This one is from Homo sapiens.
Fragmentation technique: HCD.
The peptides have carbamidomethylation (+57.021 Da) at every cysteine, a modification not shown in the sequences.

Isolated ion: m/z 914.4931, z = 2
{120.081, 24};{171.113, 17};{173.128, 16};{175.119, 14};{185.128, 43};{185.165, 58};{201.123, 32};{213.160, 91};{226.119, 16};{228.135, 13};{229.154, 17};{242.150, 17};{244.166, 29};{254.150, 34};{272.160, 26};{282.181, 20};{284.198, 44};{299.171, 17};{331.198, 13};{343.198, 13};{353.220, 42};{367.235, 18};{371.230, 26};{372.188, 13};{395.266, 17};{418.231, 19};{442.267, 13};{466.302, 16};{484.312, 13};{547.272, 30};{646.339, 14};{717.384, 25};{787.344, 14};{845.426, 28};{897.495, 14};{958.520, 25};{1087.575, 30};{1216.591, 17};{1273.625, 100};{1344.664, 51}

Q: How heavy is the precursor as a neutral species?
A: By the relation M = (m/z − 1.00728) × 2, M is 1826.972 Da.

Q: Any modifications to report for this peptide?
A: None to report.

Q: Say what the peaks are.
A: 244.166 y2; 331.198 y3; 418.231 y4; 547.272 y5; 646.339 y6; 717.384 y7; 845.426 y8; 958.520 y9; 1087.575 y10; 1216.591 y11; 1273.625 y12; 1344.664 y13; 213.160 b2; 284.198 b3; 371.230 b4; 484.312 b5; 353.220 b4-H2O; 466.302 b5-H2O; 185.165 a2; 171.113 int. AV; 173.128 int. SL-CO; 185.128 int. LA; 201.123 int. SL; 242.150 int. LQ; 254.150 int. LAS-H2O; 272.160 int. LAS; 299.171 int. QAV; 343.198 int. ASLA

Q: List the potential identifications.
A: VLASLAGEELQAVESSPK
ID confidence: high
Other contenders: none close

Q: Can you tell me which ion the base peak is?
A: The signal at m/z 1273.625 corresponds to y12, namely the last 12 residues (GEELQAVESSPK), charge 1+.

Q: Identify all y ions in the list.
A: y2, y3, y4, y5, y6, y7, y8, y9, y10, y11, y12 and y13.